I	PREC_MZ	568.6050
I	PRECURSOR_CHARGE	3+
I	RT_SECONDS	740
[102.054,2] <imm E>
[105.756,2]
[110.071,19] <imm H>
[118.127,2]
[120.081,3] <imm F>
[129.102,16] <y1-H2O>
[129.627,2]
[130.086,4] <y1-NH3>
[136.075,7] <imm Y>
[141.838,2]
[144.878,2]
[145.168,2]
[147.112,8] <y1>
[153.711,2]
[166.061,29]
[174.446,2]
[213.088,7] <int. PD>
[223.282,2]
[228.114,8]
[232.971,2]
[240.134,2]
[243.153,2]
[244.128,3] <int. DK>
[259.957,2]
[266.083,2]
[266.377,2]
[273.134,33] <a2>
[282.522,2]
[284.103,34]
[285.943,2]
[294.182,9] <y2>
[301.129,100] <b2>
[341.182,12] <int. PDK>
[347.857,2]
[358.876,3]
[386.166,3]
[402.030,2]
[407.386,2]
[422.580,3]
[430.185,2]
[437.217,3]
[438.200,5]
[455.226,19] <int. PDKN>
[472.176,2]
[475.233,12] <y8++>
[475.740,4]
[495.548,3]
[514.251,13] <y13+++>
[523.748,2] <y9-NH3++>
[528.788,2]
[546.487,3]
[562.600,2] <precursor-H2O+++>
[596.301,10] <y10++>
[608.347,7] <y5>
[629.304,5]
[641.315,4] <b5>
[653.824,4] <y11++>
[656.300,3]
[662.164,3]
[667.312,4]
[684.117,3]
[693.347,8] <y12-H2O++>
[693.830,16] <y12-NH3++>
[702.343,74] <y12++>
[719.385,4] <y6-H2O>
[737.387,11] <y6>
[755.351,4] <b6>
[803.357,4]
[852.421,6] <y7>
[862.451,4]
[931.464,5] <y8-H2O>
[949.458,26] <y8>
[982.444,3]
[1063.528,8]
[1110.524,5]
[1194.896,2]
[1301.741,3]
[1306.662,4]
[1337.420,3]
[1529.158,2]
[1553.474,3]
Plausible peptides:
  YHPDKNPN[+0.9840]EGEKFK (prob. 0.75)
  YHPDKNPDEGEKFK (prob. 0.25)
Measured neutral mass: 1702.793 Da

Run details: The sample material stems from Homo sapiens. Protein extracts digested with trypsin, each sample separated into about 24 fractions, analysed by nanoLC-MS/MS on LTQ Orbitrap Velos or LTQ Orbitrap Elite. The protease here was trypsin. Fragmentation: HCD.